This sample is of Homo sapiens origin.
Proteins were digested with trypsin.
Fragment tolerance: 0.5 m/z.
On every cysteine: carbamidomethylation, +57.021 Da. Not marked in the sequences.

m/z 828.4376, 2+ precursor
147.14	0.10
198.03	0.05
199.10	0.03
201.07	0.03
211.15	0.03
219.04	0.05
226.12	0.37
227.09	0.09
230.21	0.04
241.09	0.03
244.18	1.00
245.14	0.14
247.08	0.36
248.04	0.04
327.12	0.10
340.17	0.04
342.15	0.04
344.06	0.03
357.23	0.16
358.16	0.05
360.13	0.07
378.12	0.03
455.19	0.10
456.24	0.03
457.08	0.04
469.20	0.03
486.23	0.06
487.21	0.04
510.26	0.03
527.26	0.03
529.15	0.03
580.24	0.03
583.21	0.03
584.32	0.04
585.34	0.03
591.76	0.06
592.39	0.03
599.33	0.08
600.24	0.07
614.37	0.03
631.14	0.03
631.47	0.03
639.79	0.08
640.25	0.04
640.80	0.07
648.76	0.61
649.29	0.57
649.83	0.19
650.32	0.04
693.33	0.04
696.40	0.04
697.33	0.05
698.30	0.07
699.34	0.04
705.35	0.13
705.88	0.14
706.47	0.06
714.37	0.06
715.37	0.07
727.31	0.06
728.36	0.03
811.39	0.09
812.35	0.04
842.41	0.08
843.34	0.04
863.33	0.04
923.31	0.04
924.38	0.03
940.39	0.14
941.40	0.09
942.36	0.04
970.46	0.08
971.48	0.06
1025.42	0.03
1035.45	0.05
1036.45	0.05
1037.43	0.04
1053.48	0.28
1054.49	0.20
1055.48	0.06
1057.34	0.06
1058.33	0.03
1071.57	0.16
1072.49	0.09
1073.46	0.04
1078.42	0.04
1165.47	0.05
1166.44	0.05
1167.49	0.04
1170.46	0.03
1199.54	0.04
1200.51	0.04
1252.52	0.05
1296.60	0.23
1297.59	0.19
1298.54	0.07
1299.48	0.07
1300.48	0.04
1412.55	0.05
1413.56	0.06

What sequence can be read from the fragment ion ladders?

Precursor (2+) at m/z 828.4376: neutral mass 1654.861 Da.

Here is the y series, read from the C-terminus and starting from water plus a proton (19.018):
y1 147.14: +128.12 = K/Q
y2 244.18: +97.04 = P
y3 357.23: +113.05 = L/I
y4 486.23: +129.00 = E
y5 599.33: +113.10 = L/I
y6 714.37: +115.04 = D
y7 842.41: +128.04 = K/Q
y8 970.46: +128.05 = K/Q
y9 1071.57: +101.11 = T
y10 1199.54: +127.97 = K/Q
y11 1296.60: +97.06 = P
Subtracting the last y ion from MH+: 359.27 = a stretch that the mass alone does not identify

b ions, from the N-terminus, starting at a proton (1.007):
b2 247.08: +246.07 = maybe D + M, or F + V, or M(+15.99) + V; order not shown
b3 360.13: +113.05 = L/I
b(n) 1170.46: +810.33 = a stretch that the mass alone does not identify

Sequence with mass gaps: <246.07>LP(K/Q)T(K/Q)(K/Q)DLELP(K/Q). L = Leu or Ile.

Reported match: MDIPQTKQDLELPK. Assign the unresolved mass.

246.07 = MD (calculated 246.067)
Peptide mass: 1654.860 Da (calculated).

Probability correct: 0.99
Fragment annotation: 147.14 is y(1), 219.04 is a(2), 226.12 is y(2)-H2O, 244.18 is y(2), 247.08 is b(2), 340.17 is y(3)-NH3, 342.15 is b(3)-H2O, 357.23 is y(3), 358.16 is y(3) M+1, 360.13 is b(3), 469.20 is y(4)-NH3, 486.23 is y(4), 599.33 is y(5), 648.76 is y(11)^2, 697.33 is y(6)-NH3, 705.88 is y(12)^2, 714.37 is y(6), 842.41 is y(7), 843.34 is y(7) M+1, 970.46 is y(8), 971.48 is y(8) M+1, 1053.48 is y(9)-H2O, 1054.49 is y(9)-H2O M+1, 1071.57 is y(9), 1072.49 is y(9) M+1, 1170.46 is b(10), 1199.54 is y(10), 1200.51 is y(10) M+1, 1296.60 is y(11), 1297.59 is y(11) M+1